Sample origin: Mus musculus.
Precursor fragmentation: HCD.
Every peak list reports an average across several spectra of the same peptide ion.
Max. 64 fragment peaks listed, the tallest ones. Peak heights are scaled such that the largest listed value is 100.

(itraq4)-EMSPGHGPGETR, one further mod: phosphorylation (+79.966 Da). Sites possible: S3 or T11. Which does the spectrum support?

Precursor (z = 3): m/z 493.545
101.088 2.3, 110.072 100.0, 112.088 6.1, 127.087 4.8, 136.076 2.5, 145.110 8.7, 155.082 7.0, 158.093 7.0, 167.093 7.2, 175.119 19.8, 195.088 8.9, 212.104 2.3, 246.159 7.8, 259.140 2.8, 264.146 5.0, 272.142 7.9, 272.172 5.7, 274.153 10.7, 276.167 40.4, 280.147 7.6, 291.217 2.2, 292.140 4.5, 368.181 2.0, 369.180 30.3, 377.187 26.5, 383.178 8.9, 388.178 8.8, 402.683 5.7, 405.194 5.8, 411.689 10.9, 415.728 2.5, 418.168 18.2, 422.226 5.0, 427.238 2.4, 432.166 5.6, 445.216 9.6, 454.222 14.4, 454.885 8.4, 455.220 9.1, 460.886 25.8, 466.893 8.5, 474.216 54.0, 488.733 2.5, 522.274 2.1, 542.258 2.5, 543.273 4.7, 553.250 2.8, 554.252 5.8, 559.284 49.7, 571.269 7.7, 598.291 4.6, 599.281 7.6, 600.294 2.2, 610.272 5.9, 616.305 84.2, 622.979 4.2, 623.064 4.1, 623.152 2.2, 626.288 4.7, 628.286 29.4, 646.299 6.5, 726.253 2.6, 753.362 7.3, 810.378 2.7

The modified site is S3, giving (itraq4)-EMS(ph)PGHGPGETR. Modification at S3 explains y2 at 276.167, y5 at 559.284 and y6 at 616.305; modification at T11 does not.

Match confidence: near certain
Peak identities:
- y1, 175.119
- y2, 276.167
- y5, 559.284
- y5++, 280.147
- y6, 616.305
- y7, 753.362
- y7++, 377.187
- y8, 810.378
- y9++, 454.222
- b1, 274.153
- b2, 405.194
- b6++, 432.166
- y1-NH3, 158.093
- y2-NH3, 259.140
- y3-NH3, 388.178
- y5-NH3, 542.258
- y6-H2O, 598.291
- y6-NH3, 599.281
- y7-H2O++, 368.181
- y11-H3PO4++, 554.252
- b3-H3PO4, 474.216
- b4-H3PO4, 571.269
- b5-H3PO4, 628.286
- b6-H3PO4++, 383.178
- b7-H3PO4++, 411.689
- b9-H3PO4++, 488.733
- b10-H3PO4++, 553.250
- a1, 246.159
- parent-H3PO4+++, 460.886
- internal-PG-CO, 127.087
- internal-PG, 155.082
- internal-GH-CO, 167.093
- internal-GH, 195.088
- internal-GPG, 212.104
- internal-PGH, 292.140
- immonium H, 110.072
- immonium R-NH3, 112.088
- whole tag, 145.110
- y6-NH3 isotope, 600.294